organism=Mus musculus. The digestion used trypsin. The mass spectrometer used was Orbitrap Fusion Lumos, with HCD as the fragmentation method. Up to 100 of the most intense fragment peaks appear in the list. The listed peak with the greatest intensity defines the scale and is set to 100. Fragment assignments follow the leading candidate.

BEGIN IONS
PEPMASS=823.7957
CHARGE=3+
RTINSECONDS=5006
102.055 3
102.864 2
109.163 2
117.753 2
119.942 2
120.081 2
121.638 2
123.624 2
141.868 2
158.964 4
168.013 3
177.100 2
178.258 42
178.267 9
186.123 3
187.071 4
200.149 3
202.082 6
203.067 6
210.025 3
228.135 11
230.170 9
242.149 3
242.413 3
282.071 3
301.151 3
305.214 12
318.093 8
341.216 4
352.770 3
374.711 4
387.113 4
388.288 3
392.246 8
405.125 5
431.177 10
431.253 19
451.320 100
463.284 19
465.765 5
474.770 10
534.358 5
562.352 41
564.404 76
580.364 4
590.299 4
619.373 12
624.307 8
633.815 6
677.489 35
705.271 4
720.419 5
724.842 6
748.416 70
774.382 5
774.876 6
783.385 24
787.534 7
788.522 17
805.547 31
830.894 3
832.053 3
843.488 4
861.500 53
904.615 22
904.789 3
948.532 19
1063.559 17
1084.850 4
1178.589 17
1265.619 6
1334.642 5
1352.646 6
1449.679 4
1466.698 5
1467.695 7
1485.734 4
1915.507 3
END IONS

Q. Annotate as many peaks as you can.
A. 451.320 (y1); 564.404 (y2); 677.489 (y3); 805.547 (y4); 904.615 (y5); 392.246 (b1); 463.284 (b2); 562.352 (b3); 619.373 (b4); 748.416 (b5); 861.500 (b6); 948.532 (b7); 1063.559 (b8); 1178.589 (b9); 1265.619 (b10); 1352.646 (b11); 1466.698 (b12); 787.534 (y4-H2O); 788.522 (y4-NH3); 843.488 (b6-H2O); 1334.642 (b11-H2O); 1449.679 (b12-NH3); 534.358 (a3); 720.419 (a5); 187.071 (GE internal); 202.082 (SN internal); 203.067 (SD internal); 228.135 (VQ internal); 242.149 (QL internal); 301.151 (SNV internal); 318.093 (SDD internal); 341.216 (VQL internal); 405.125 (SDDS internal); 431.177 (LSDD internal); 102.055 (immonium E); 305.214 (tag ion); 1467.695 (b12 iso1)

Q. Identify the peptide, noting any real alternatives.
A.
1. [+304.2071]-SAVGELSDDSSNVVQLIK[+304.2071] 0.99

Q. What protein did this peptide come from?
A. Integrin beta-2 (Itgb2, P11835), residues 341 to 358.

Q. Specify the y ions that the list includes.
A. y1, y2, y3, y4 and y5.

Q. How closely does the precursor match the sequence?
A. The theoretical value, m/z 823.7946, yields a relative error of +1.4 ppm.